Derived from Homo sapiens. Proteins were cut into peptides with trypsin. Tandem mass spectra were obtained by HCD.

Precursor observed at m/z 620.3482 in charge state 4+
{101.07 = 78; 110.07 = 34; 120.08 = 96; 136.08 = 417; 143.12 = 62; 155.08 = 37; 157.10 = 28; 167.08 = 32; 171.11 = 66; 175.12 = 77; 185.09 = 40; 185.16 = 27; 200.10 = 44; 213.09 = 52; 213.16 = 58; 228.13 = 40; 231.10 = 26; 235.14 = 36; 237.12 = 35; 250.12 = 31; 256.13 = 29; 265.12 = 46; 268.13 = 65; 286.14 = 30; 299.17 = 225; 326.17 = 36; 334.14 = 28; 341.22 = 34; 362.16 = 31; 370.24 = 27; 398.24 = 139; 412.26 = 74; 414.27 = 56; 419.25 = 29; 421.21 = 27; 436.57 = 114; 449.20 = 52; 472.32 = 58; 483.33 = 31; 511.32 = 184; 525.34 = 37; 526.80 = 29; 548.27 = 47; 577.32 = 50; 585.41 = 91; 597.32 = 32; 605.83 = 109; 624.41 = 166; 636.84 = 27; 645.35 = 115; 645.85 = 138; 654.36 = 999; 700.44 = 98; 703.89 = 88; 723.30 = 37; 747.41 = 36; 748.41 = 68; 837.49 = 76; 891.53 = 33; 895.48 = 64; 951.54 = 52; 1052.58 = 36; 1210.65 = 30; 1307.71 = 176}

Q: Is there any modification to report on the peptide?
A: No reportable modification.

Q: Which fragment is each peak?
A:
* 175.12 = y1
* 472.32 = y4
* 585.41 = y5
* 700.44 = y6
* 837.49 = y7
* 419.25 = y7++
* 951.54 = y8
* 1052.58 = y9
* 526.80 = y9++
* 577.32 = y10++
* 1210.65 = y11
* 605.83 = y11++
* 1307.71 = y12
* 654.36 = y12++
* 436.57 = y12+++
* 703.89 = y13++
* 171.11 = b2
* 299.17 = b3
* 398.24 = b4
* 511.32 = b5
* 624.41 = b6
* 597.32 = y11-NH3++
* 645.35 = y12-H2O++
* 645.85 = y12-NH3++
* 891.53 = b9-H2O
* 143.12 = a2
* 370.24 = a4
* 483.33 = a5
* 155.08 = internal PG
* 157.10 = internal PS-CO
* 167.08 = internal PS-H2O
* 185.09 = internal PS
* 185.16 = internal VI-CO
* 200.10 = internal AQ
* 213.16 = internal VI
* 228.13 = internal QV
* 237.12 = internal TY-CO
* 256.13 = internal PGT
* 265.12 = internal TY
* 268.13 = internal PST-H2O
* 286.14 = internal PST
* 341.22 = internal QVI
* 412.26 = internal AQVI
* 449.20 = internal PSTY
* 548.27 = internal PSTYV
* 101.07 = imm Q
* 110.07 = imm H
* 136.08 = imm Y

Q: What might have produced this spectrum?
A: VAQVIIPSTYVPGTTNHDIALLR, very high, 99%

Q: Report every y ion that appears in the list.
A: y1, y4, y5, y6, y7, y8, y9, y10, y11, y12 and y13.

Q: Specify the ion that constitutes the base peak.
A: m/z 654.36 represents y12++, namely the last 12 residues (PGTTNHDIALLR), charge 2+.

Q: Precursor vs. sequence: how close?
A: Theoretical m/z 620.3483; mass error -0.2 ppm.

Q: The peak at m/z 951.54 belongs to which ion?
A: The ion observed at m/z 951.54 is y8. It represents the last 8 residues (NHDIALLR), charge 1+.